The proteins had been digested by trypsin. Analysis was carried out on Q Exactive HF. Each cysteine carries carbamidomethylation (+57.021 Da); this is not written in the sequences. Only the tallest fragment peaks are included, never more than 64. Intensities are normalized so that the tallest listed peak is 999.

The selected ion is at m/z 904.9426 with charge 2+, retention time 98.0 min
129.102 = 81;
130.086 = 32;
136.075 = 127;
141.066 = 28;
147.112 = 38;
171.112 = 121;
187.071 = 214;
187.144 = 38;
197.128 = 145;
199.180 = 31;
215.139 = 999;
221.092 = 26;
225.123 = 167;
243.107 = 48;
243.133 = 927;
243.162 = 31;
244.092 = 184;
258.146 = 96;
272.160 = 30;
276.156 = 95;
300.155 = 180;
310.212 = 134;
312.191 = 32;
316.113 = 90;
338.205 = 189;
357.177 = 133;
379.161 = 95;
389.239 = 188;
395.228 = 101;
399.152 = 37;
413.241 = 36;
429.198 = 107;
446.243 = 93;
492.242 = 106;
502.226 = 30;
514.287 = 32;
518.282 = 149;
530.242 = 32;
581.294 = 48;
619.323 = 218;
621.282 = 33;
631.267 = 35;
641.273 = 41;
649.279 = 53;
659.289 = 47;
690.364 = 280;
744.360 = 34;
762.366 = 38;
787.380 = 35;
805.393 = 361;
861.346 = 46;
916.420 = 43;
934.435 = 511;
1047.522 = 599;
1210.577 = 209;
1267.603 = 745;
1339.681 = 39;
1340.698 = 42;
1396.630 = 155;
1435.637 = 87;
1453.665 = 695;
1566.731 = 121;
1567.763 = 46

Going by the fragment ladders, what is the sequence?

At charge 2+, a precursor m/z of 904.9426 gives a neutral mass of 1807.871 Da.

Start at 19.018 (water plus a proton) and follow the y series from the C-terminus:
y1 147.112: +128.094 = K
y2 276.156: +129.044 = E
y3 389.239: +113.083 = L/I
y4 518.282: +129.043 = E
y5 619.323: +101.041 = T
y6 690.364: +71.041 = A
y7 805.393: +115.029 = D
y8 934.435: +129.042 = E
y9 1047.522: +113.087 = L/I
y10 1210.577: +163.055 = Y
y11 1267.603: +57.026 = G
y? 1453.665: +186.062 = tentatively W, or A + D, or E + G, order unknown
Difference between MH+ and the last y ion: 355.21 = a stretch of undetermined residues

With a proton (1.007) as the starting point, the b ladder from the N-terminus reads:
b2 243.133: +242.126 = tentatively E + L/I, or K + N, order unknown
b4 413.241: +170.108 = tentatively A + V, or G + L/I, order unknown
b? 762.366: +349.125 = tentatively W + Y, order unknown

Between the cleavages of b 243.133 and y 1453.665, by the precursor mass: 113.09 = L/I
Between the cleavages of b 413.241 and y 1453.665, by the precursor mass: 57.02 = G
Between the cleavages of b 413.241 and y 1267.603, by the precursor mass: 129.04 = E

Reading, N- to C-terminus: [gap 242.126]LGEGYLEDATELEK (unresolved stretches are given as masses). Any L could be I.

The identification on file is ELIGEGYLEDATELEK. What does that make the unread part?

Gap 242.126 -> EL (242.127)
The whole peptide comes to 1807.873 Da, against 1807.871 measured.

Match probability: 0.99
Assigned peaks:
- y1-H2O, 129.102
- y1-NH3, 130.086
- immonium Y, 136.075
- y1, 147.112
- internal IG, 171.112
- internal GE, 187.071
- a2, 215.139
- internal GY, 221.092
- b2-H2O, 225.123
- b2, 243.133
- internal GEG, 244.092
- y2-H2O, 258.146
- y2, 276.156
- internal IGE, 300.155
- internal EDA, 316.113
- b3-H2O, 338.205
- internal IGEG, 357.177
- y3, 389.239
- b4-H2O, 395.228
- b4, 413.241
- internal LEDA, 429.198
- y4, 518.282
- b6-H2O, 581.294
- y5, 619.323
- y6, 690.364
- b7-H2O, 744.360
- b7, 762.366
- y7-H2O, 787.380
- y7, 805.393
- y8-H2O, 916.420
- y8, 934.435
- y9, 1047.522
- y10, 1210.577
- y11, 1267.603
- y13, 1453.665